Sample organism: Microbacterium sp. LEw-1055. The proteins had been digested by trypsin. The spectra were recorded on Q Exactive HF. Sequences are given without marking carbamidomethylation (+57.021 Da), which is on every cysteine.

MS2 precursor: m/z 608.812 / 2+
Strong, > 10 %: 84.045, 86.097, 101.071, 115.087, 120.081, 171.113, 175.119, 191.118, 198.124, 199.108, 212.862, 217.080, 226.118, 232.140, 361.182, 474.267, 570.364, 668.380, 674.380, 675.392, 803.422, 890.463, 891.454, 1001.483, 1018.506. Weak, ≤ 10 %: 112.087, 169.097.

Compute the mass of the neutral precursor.
The value is 1215.609 Da, the product of (m/z − 1.00728) and 2.

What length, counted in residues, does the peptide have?
The peptide is 11 residues long.

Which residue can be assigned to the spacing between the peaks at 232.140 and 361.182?
A difference of 129.042 is observed; it matches glutamate (E), residue mass 129.043.

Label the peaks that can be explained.
y1	175.119
y2	232.140
y3	361.182
y4	474.267
y6	674.380
y7	803.422
y8	890.463
y9	1018.506
b2	199.108
y9-NH3	1001.483
a2	171.113
internal-PQ-CO	198.124
internal-SE	217.080
internal-PQ	226.118
E-H2O immonium	84.045
L/I immonium	86.097
Q immonium	101.071
R-NH3 immonium	112.087

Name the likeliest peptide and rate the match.
TPQSESLLEGR
Certainty: 99%

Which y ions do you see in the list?
y1, y2, y3, y4, y6, y7, y8 and y9.